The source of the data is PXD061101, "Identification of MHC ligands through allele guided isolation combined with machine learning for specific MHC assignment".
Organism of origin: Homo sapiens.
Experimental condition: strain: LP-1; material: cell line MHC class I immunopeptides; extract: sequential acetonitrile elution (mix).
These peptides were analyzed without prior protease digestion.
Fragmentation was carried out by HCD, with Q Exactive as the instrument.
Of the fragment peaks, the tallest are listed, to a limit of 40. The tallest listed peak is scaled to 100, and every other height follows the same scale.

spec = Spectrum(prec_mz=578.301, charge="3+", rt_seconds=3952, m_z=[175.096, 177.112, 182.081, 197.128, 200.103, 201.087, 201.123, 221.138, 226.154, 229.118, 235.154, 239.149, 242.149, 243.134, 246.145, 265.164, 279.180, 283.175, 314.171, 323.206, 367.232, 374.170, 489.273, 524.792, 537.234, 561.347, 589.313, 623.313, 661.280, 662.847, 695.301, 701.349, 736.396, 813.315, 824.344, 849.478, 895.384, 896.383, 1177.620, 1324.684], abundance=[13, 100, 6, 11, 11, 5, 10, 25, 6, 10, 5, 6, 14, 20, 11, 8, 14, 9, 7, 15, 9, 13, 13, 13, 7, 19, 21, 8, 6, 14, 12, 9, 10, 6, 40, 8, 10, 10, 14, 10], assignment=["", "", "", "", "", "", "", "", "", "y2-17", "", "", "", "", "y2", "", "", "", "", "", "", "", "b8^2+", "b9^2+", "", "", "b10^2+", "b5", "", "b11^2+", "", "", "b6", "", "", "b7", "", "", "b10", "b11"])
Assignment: KEEHVIIQAEFYLN
Confidence: confident, 99%
Molecular formula: C80H121N19O24; Theoretical neutral mass: 1731.8832 Da; Share of listed intensity explained: 23%; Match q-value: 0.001; From protein: HLA class II histocompatibility antigen, DR alpha chain (HLA-DRA, P01903); Taxon: Homo sapiens; Residues whose order the peaks leave open: K1-V5, L13-N14